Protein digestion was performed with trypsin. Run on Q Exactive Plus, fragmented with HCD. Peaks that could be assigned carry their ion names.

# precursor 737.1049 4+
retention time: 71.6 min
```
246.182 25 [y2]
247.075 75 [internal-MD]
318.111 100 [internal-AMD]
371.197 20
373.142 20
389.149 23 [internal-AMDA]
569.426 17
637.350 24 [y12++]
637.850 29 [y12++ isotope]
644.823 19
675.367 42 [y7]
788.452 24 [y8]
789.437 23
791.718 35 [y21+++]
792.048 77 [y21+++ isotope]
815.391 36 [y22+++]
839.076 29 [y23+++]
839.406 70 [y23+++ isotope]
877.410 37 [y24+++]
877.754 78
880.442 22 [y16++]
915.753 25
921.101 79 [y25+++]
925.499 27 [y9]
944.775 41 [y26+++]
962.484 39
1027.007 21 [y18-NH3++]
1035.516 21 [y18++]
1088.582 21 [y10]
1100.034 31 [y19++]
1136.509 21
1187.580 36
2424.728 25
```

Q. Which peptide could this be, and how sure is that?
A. LAMDAASSEFYNKEDGKYHLSGEGVVK - 99%